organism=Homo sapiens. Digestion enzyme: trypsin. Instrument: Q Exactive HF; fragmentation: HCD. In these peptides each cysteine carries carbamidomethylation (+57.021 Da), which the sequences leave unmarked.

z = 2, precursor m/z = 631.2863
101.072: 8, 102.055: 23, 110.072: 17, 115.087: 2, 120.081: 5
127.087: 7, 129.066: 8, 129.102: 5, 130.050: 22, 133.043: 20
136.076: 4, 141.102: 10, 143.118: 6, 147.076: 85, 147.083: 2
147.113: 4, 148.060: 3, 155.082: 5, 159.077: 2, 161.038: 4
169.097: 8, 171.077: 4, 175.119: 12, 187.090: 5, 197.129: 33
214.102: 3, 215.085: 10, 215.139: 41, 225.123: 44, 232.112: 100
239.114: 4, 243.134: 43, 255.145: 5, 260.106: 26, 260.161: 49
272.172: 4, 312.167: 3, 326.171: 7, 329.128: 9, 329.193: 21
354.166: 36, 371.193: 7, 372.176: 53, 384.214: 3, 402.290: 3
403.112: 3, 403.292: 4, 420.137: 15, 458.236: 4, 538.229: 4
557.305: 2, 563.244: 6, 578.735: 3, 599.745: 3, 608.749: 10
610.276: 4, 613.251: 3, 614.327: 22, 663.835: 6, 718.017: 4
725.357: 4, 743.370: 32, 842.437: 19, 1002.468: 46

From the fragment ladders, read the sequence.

Precursor m/z 631.2863 at 2+ works out to 1260.558 Da neutral mass.

Here is the y series, read from the C-terminus and starting from water plus a proton (19.018):
y1 175.119: +156.101 = R
y2 272.172: +97.053 = P
y3 329.193: +57.021 = G
y4 458.236: +129.043 = E
y5 557.305: +99.069 = V
y6 614.327: +57.022 = G
y7 743.370: +129.043 = E
y8 842.437: +99.067 = V
y9 1002.468: +160.031 = C(+57.02)
From the end of the y ladder to the whole peptide (MH+): 259.10 = a gap (could be C(+57.02) + V, or M + Q, in either order)

Reading from the N-terminal end, the b series starts at a proton (1.007):
b2 260.106: +259.099 = a gap (could be C(+57.02) + V, or M + Q, in either order)
b3 420.137: +160.031 = C(+57.02)

Sequence with mass gaps: {259.099}CVEGVEGPR.

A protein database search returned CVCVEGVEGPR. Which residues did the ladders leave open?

259.099 = C[Carbamidomethyl]V (calculated 259.099)
Total: 1260.559 Da calculated, 1260.558 Da from the precursor.

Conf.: 99%
Fragment matches: 232.11 a2; 1002.47 y9; 743.37 y7; 260.11 b2; 102.06 immonium E; 614.33 y6; 329.19 y3; 133.04 a1; 842.44 y8; 420.14 b3; 175.12 y1; 255.15 y2-NH3; 458.24 y4; 272.17 y2; 725.36 y7-H2O; 312.17 y3-NH3; 557.31 y5